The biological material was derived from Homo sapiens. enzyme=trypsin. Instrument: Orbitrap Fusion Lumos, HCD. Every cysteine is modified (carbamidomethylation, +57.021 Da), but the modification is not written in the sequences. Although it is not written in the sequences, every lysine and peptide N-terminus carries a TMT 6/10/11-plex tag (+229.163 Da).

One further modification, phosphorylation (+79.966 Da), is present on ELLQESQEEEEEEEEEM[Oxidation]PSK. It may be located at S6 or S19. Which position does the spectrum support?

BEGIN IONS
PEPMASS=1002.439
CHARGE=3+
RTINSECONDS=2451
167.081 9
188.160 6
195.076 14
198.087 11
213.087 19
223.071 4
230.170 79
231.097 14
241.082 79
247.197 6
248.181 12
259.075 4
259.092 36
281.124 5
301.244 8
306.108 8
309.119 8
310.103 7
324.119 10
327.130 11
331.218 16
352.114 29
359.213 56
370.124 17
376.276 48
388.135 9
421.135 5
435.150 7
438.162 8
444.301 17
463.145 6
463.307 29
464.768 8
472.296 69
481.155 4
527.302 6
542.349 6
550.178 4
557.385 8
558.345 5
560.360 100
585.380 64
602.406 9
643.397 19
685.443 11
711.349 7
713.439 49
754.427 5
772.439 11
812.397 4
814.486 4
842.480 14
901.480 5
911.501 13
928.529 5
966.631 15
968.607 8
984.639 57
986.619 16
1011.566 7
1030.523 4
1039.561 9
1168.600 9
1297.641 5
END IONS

The site is S6, and the peptide is written ELLQES[Phospho]QEEEEEEEEEM[Oxidation]PSK. S6 fits y(2) at 463.307 and y(3) at 560.360; the alternative, S19, fails to.

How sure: confident
Peaks accounted for:
230.170  intact tag
231.097  int EE-28
241.082  int EE-18
259.092  int EE
331.218  a(1)
359.213  b(1)
370.124  int EEE-18
376.276  y(1)
388.135  int EEE
444.301  a(2)
463.307  y(2)
472.296  b(2)
542.349  y(3)-18
557.385  a(3)
560.360  y(3)
585.380  b(3)
643.397  y(4)-64
685.443  a(4)
713.439  b(4)
772.439  y(5)-64
814.486  a(5)
842.480  b(5)
901.480  y(6)-64
911.501  b(6)-98
1030.523  y(7)-64
1039.561  b(7)-98
1168.600  b(8)-98
1297.641  b(9)-98